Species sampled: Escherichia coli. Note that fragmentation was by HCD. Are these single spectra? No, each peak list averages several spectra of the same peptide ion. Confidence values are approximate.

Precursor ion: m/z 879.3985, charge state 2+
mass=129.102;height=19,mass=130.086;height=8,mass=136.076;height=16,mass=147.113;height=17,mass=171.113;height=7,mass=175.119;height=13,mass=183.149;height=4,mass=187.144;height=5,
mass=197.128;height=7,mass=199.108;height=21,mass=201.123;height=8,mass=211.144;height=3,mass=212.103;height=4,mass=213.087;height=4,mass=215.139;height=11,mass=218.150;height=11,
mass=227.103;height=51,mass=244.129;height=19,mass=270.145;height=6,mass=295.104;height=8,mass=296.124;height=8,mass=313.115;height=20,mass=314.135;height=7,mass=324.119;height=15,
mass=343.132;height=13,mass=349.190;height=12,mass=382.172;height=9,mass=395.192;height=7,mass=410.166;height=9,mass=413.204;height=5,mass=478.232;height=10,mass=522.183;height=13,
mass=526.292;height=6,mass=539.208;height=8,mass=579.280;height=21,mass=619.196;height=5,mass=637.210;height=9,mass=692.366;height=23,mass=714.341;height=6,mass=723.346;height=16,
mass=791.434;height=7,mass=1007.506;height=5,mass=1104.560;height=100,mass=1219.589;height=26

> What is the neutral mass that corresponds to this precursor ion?
Computed: 1756.782 Da. Method: (m/z − 1.00728) × 2.

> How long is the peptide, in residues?
It contains 16 residues.

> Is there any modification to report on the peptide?
Yes (cyclisation to pyroglutamate on Q1).

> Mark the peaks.
| m/z | ion |
|---|---|
| 147.113 | y(1) +K |
| 218.150 | y(2) +A |
| 349.190 | y(3) +M |
| 478.232 | y(4) +E |
| 579.280 | y(5) +T |
| 692.366 | y(6) +L |
| 791.434 | y(7) +V |
| 1007.506 | y(9) +ES |
| 1104.560 | y(10) +P |
| 1219.589 | y(11) +D |
| 723.346 | y(13)(2+) +PE |
| 313.115 | b(3) +Q(pyro)SN |
| 410.166 | b(4) +P |
| 539.208 | b(5) +E |
| 129.102 | y(1)-H2O |
| 130.086 | y(1)-NH3 |
| 201.123 | y(2)-NH3 |
| 714.341 | y(13)-H2O(2+) |
| 295.104 | b(3)-H2O |
| 522.183 | b(5)-NH3 |
| 637.210 | b(6)-NH3 |
| 382.172 | a(4) |
| 187.144 | int LT-CO |
| 197.128 | int LT-H2O |
| 199.108 | int PE-CO |
| 212.103 | int NP |
| 213.087 | int DP |
| 215.139 | int LT |
| 227.103 | int PE |
| 296.124 | int PES-H2O |
| 314.135 | int PES |
| 413.204 | int PESV |
| 526.292 | int PESVL |

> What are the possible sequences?
Q(pyro)SNPEDPESVLTEMAK
Probability correct: 0.99
Competing matches: none

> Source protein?
Oxidoreductase UcpA (ucpA, P37440), residues 199 to 214.